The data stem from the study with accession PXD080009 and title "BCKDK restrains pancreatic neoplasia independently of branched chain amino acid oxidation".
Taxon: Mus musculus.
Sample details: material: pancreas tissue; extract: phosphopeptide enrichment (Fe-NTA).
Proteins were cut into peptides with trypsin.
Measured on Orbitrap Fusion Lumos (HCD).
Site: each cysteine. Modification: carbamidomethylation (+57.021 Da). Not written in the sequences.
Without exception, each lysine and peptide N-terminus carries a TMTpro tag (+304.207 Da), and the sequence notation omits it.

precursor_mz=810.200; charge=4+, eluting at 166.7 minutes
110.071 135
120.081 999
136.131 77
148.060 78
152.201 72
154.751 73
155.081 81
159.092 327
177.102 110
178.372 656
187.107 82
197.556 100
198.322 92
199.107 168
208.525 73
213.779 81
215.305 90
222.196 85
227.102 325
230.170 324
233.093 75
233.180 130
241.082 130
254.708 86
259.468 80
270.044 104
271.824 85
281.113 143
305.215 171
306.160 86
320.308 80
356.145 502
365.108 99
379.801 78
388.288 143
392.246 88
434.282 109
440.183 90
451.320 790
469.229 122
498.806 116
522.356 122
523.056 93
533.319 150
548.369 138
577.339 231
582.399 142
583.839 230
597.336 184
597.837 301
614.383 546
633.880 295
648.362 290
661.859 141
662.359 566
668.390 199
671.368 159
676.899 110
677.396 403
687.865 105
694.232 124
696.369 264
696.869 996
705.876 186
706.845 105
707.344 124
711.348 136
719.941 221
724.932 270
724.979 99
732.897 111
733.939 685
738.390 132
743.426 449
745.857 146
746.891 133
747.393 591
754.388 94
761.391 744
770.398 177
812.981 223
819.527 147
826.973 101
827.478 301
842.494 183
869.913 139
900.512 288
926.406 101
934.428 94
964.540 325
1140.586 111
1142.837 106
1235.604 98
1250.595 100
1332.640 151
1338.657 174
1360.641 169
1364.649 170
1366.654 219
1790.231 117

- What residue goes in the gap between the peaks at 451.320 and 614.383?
  Spacing 163.063 -> tyrosine (Y), residue mass 163.063.

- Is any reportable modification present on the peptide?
  No, there is none to report.

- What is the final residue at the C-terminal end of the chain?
  Lysine [K].

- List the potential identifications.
  SAEKEISLWFQPEELVEYK
Est. probability: 0.99

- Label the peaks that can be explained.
  y1 = 451.320, y2 = 614.383, y3 = 743.426, y4 = 842.494, b1 = 392.246, b5++ = 577.339, b6++ = 633.880, b7++ = 677.396, b8++ = 733.939, b9++ = 826.973, b10++ = 900.512, b11++ = 964.540, b7-H2O++ = 668.390, b8-H2O++ = 724.932, int. PEE = 356.145, int. PEEL = 469.229, F immonium = 120.081, W immonium = 159.092, cleaved tag = 305.215

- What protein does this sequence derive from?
  Nucleoside diphosphate kinase A (Nme1, P15532), residues 125 to 143.